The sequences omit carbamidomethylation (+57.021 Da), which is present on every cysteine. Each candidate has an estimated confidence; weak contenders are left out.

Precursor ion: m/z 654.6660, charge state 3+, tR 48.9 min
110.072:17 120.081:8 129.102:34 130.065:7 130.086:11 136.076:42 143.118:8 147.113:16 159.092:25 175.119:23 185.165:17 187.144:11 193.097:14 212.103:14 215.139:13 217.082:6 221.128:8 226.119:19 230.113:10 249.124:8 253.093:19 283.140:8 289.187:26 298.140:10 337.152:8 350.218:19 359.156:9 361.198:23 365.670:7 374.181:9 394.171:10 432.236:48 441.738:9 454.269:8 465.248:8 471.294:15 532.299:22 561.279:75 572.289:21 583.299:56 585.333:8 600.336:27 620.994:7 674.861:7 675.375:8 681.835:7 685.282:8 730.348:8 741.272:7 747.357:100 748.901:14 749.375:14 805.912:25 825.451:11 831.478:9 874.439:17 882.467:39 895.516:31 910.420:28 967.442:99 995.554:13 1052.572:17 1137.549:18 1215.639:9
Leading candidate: KITQEPQGLGYWEAWR
Probability: 99%
Modified residues: none | Precursor error: -1.7 ppm | Cleavages seen: 11 of 15 | Protein match: Sperm acrosome membrane-associated protein 3 (SPACA3, Q8IXA5) | Protein positions: 183-198 | Organism: Homo sapiens | Stretches of unproven order: K1-Q4, P6-Q7
Fragment ions:
110.072 17 unknown
120.081 8 unknown
129.102 34 unknown
130.065 7 unknown
130.086 11 unknown
136.076 42 immonium Y
143.118 8 unknown
147.113 16 unknown
159.092 25 immonium W
175.119 23 y1
185.165 17 unknown
187.144 11 internal IT-28
193.097 14 unknown
212.103 14 internal TQ-18
215.139 13 internal IT
217.082 6 unknown
221.128 8 unknown
226.119 19 internal PQ
230.113 10 internal TQ
249.124 8 unknown
253.093 19 unknown
283.140 8 internal PQG
289.187 26 unknown
298.140 10 unknown
337.152 8 unknown
350.218 19 unknown
359.156 9 internal TQE
361.198 23 y2
365.670 7 y5-17(2+)
374.181 9 y5(2+)
394.171 10 unknown
432.236 48 y3
441.738 9 b8(2+)
454.269 8 b4-17
465.248 8 unknown
471.294 15 b4
532.299 22 unknown
561.279 75 y4
572.289 21 unknown
583.299 56 unknown
585.333 8 unknown
600.336 27 b5
620.994 7 unknown
674.861 7 unknown
675.375 8 unknown
681.835 7 y11(2+)
685.282 8 unknown
730.348 8 unknown
741.272 7 unknown
747.357 100 y5
748.901 14 unknown
749.375 14 unknown
805.912 25 unknown
825.451 11 b7
831.478 9 unknown
874.439 17 unknown
882.467 39 b8
895.516 31 unknown
910.420 28 y6
967.442 99 y7
995.554 13 b9
1052.572 17 b10
1137.549 18 y9
1215.639 9 b11

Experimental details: The sample material stems from Homo sapiens. Fragmentation = HCD.